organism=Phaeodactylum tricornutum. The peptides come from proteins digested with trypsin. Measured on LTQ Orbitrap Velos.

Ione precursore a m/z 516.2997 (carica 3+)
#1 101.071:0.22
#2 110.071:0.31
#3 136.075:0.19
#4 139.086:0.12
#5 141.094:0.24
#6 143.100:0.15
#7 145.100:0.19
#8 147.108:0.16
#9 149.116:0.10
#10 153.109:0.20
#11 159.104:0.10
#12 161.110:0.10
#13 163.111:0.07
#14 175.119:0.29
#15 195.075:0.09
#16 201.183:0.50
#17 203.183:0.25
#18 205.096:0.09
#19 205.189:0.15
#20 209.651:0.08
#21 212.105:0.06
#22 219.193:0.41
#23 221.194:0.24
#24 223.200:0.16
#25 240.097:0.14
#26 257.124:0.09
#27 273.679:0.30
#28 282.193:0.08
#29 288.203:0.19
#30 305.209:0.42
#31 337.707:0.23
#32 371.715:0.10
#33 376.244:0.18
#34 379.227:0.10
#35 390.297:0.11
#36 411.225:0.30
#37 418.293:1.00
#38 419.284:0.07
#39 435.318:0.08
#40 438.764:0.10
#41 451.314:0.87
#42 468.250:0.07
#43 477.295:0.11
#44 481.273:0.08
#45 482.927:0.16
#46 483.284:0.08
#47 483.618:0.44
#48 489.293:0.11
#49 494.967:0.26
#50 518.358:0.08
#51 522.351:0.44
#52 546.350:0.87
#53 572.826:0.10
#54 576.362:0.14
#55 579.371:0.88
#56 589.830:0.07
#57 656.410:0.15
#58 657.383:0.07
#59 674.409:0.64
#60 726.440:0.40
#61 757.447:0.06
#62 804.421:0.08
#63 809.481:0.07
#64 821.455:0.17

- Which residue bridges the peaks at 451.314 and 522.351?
  For a gap of 71.037, the match is alanine (A), with residue mass 71.037.

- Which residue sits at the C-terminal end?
  Lysine, written K.

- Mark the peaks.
  y1 +K[iTRAQ8plex] 451.314, y2 +A 522.351, y3 +G 579.371, y4 +F 726.440, b1 +[iTRAQ8plex]-L 418.293, b2 +Q 546.350, b3 +Q 674.409, y5-64 809.481, b3-17 657.383, b4-64 757.447, b4-17 804.421, a1 390.297, a2 518.358, prec-64^3 494.967, int. FG 205.096, int. QQ 257.124, imm(Q) 101.071, cleaved tag 305.209

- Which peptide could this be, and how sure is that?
  [iTRAQ8plex]-LQQM[Oxidation]FGAK[iTRAQ8plex]
Conf.: very high, 99%

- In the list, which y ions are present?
  y1, y2, y3 and y4.

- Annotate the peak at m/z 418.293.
  What appears at m/z 418.293 is b1, namely the first residue (L), charge 1+.